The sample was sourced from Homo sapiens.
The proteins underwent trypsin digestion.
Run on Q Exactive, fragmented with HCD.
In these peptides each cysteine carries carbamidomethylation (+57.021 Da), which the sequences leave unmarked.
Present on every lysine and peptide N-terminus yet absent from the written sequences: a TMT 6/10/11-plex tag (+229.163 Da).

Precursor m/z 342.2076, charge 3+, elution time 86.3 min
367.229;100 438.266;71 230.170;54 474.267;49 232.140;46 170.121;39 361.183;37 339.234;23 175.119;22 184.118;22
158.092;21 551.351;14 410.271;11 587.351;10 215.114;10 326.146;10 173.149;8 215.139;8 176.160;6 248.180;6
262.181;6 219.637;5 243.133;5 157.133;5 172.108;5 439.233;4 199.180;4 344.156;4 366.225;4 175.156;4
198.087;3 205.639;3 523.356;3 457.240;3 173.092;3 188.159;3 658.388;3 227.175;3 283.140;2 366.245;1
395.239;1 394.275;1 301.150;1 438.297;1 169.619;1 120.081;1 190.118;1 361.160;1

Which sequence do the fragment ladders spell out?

The precursor ion at m/z 342.2076 carries charge 3+, so its neutral mass is 1023.601 Da.

Stepping through the y ions from the C-terminus, beginning from water plus a proton (19.018):
y1 175.119: +156.101 = R
y2 232.140: +57.021 = G
y3 361.183: +129.043 = E
y4 474.267: +113.084 = L/I
y5 587.351: +113.084 = L/I
y6 658.388: +71.037 = A
Last y ion to whole peptide (MH+): 366.22 = H with the terminal +229.16

Reading from the N-terminal end, the b series starts at a proton (1.007):
b1 367.229: +366.222 = H with the terminal +229.16
b2 438.266: +71.037 = A
b3 551.351: +113.085 = L/I

The matched peptide reads HALLEGR and has a calculated mass of 1023.603 Da. The mass differences alone cannot distinguish L from I.

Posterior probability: 0.99
Fragment assignments: 158.092: y_1-NH3, 175.119: y_1, 184.118: b_1^2, 199.180: internal LL-CO, 215.114: y_2-NH3, 215.139: internal LE-CO, 219.637: b_2^2, 227.175: internal LL, 230.170: intact tag, 232.140: y_2, 243.133: internal LE, 339.234: a_1, 344.156: y_3-NH3, 361.183: y_3, 367.229: b_1, 410.271: a_2, 438.266: b_2, 457.240: y_4-NH3, 474.267: y_4, 523.356: a_3, 551.351: b_3, 587.351: y_5, 658.388: y_6